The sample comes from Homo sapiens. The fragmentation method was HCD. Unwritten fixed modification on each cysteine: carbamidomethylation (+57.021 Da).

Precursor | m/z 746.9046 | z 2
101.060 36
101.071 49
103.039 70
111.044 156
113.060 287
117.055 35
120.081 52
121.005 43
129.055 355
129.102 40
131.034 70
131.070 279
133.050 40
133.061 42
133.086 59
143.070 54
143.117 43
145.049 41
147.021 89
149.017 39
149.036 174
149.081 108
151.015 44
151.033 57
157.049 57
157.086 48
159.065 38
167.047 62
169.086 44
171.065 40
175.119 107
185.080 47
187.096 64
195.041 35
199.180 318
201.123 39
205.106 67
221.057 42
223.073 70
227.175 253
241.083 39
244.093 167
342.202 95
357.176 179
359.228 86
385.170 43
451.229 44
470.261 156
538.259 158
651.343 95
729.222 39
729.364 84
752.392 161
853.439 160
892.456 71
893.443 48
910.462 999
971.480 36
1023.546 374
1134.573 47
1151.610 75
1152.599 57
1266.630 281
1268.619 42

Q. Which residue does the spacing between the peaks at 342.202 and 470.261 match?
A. The spacing of 128.059 matches glutamine (Q), whose residue mass is 128.059.

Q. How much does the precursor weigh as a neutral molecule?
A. Computed: 1491.795 Da. Method: (m/z − 1.00728) × 2.

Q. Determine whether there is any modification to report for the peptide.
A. No modifications to list.

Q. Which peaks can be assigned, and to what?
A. imm(Q) 101.071, imm(F) 120.081, y1 175.119, a2 199.180, internal IS 201.123, b2 227.175, internal DQ 244.093, b3 342.202, internal LDQ 357.176, y3 451.229, b4 470.261, y4 538.259, y5 651.343, y6 752.392, y7 853.439, y8-18 892.456, y8-17 893.443, y8 910.462, y9 1023.546, y10-17 1134.573, y10 1151.610, y11 1266.630

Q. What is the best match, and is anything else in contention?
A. LLDQLGTTISFER
Confidence: 0.99

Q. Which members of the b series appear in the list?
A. b2, b3 and b4.